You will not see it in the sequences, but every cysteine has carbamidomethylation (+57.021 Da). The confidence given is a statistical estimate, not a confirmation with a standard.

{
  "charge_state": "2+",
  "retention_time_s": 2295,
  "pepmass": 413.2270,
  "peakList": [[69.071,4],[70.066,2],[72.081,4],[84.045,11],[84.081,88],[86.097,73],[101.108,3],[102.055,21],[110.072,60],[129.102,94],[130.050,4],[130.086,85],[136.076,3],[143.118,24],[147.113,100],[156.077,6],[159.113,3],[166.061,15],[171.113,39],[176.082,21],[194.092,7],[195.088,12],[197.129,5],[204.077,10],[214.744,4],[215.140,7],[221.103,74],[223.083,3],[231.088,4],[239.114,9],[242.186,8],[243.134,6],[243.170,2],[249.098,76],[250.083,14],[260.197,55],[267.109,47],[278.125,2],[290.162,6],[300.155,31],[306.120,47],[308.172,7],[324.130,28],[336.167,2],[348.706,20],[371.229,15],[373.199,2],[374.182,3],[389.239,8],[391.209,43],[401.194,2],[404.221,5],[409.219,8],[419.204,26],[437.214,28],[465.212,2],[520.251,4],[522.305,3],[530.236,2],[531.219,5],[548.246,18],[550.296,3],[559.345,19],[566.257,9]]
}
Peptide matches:
1. EHGIEIK, probability 0.99
Mods: none
Calculated monoisotopic mass: 824.4392 Da
Precursor mass error: +0.3 ppm
Intensity explained: 81%
Bonds covered: 6 of 6
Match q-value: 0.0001
Neutral mass: 824.439 Da
Fragment assignments: 147.113 y1 +K, 260.197 y2 +I, 389.239 y3 +E, 559.345 y5 +GI, 348.706 y6++ +H, 267.109 b2 +EH, 324.130 b3 +G, 437.214 b4 +I, 566.257 b5 +E, 129.102 y1-H2O, 130.086 y1-NH3, 242.186 y2-H2O, 243.170 y2-NH3, 371.229 y3-H2O, 249.098 b2-H2O, 306.120 b3-H2O, 419.204 b4-H2O, 548.246 b5-H2O, 102.055 a1, 239.114 a2, 409.219 a4, 404.221 precursor-H2O++, 143.118 GI-CO internal, 171.113 GI internal, 195.088 HG internal, 215.140 IE-CO internal, 243.134 IE internal, 300.155 GIE internal, 308.172 HGI internal, 84.045 imm E-H2O, 84.081 imm K-NH3, 86.097 imm L/I, 101.108 imm K, 110.072 imm H

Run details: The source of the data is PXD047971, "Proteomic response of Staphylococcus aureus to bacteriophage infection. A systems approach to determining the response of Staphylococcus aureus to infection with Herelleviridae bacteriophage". The sample analysed here came from Staphylococcus aureus. Experimental condition: strain: SA191REV (sequence type 239); material: cells; medium: LB. The sample was digested using trypsin. Spectra were acquired on Q Exactive HF.